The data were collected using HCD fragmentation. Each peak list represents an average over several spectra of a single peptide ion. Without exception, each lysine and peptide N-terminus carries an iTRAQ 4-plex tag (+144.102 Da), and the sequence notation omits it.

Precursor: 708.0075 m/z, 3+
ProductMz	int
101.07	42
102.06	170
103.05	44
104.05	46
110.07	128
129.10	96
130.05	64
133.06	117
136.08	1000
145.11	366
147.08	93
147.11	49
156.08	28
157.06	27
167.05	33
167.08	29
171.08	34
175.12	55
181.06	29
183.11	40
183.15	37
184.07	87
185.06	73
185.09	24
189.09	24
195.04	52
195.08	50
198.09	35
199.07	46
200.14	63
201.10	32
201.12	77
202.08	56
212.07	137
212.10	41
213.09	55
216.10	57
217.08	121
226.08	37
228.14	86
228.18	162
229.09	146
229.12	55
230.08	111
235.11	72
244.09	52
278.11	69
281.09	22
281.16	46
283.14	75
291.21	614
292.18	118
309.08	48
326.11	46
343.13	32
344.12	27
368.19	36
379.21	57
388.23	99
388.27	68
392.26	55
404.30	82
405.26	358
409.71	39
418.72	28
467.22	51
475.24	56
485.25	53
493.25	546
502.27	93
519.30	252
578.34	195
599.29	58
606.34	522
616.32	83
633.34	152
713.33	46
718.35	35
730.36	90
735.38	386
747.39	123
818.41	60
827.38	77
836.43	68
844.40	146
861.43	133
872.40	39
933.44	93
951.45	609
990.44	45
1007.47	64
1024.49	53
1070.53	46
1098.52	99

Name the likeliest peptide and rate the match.
FSNLETDFYNNNNNK
Match confidence: near certain

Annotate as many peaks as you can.
136.08 is Y immonium, 291.21 is y1+, 951.45 is b7+, 493.25 is b3+, 606.34 is b4+, 735.38 is b5+, 145.11 is tag ion, 405.26 is y2+, 519.30 is y3+, 578.34 is a4+, 102.06 is E immonium, 633.34 is y4+, 844.40 is y6-NH3+, 229.09 is internal NN, 861.43 is y6+, 747.39 is y5+, 217.08 is internal TD, 292.18 is b1+, 1098.52 is b8+, 388.23 is y2-NH3+, 933.44 is b7-H2O+, 502.27 is y3-NH3+, 730.36 is y5-NH3+, 184.07 is internal SN-H2O, 228.14 is internal NL, 616.32 is y4-NH3+, 278.11 is internal YN, 836.43 is b6+, 1007.47 is y7-NH3+, 200.14 is internal NL-CO, 818.41 is b6-H2O+, 379.21 is b2+, 202.08 is internal SN, 475.24 is b3-H2O+, 1024.49 is y7+, 199.07 is internal TD-H2O, 1070.53 is a8+, 718.35 is b5-NH3+, 343.13 is internal NNN, 201.10 is internal NN-CO, 189.09 is internal TD-CO

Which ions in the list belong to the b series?
b1, b2, b3, b4, b5, b6, b7 and b8.

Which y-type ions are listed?
y1, y2, y3, y4, y5, y6 and y7.